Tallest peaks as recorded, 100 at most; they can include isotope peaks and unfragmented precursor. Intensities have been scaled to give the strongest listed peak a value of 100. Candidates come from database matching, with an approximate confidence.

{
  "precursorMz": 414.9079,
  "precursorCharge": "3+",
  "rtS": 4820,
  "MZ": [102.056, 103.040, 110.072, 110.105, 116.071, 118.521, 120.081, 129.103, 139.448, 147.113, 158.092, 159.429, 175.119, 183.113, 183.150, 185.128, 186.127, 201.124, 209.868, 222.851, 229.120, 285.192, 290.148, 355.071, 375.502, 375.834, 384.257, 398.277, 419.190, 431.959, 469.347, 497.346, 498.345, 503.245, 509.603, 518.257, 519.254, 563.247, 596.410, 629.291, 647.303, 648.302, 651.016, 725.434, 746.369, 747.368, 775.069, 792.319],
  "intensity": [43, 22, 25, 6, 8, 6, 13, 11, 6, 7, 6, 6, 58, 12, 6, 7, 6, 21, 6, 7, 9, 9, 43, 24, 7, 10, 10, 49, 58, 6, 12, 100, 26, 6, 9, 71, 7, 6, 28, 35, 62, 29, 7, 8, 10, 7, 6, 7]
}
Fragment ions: 175.119 y1 +R | 290.148 y2 +D | 419.190 y3 +E | 518.257 y4 +V | 647.303 y5 +E | 746.369 y6 +V | 186.127 b2 +KG | 285.192 b3 +V | 398.277 b4 +I | 497.346 b5 +V | 596.410 b6 +V | 158.092 y1-NH3 | 629.291 y5-H2O | 469.347 a5 | 201.124 int. VE-CO | 229.120 int. VE | 102.056 Imm-E | 498.345 b5 13C | 648.302 y5 13C | 747.368 y6 13C
Candidate: KGVIVVEVEDR [0.99]
PTMs: none; Elemental formula: C54H95N15O18; Calculated mass: 1241.6980 Da; Precursor error: +3.1 ppm; Intensity explained: 72%; Cleavages seen: 9 of 10; Protein match: Translational activator of cytochrome c oxidase 1 (TACO1, Q9BSH4); Taxon: Homo sapiens; Measured neutral mass: 1241.702 Da; Order not shown by the fragments: K1-G2

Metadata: Species of origin: Homo sapiens. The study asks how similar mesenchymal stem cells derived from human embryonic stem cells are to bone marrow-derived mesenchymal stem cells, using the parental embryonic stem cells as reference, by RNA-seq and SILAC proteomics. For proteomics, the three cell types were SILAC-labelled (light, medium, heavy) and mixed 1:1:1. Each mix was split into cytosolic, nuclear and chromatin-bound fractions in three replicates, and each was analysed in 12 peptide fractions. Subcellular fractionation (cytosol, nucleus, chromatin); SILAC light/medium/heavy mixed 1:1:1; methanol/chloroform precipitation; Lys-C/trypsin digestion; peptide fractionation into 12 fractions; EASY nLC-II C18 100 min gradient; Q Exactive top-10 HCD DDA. The peptides come from proteins digested with trypsin. Fragmentation technique: HCD.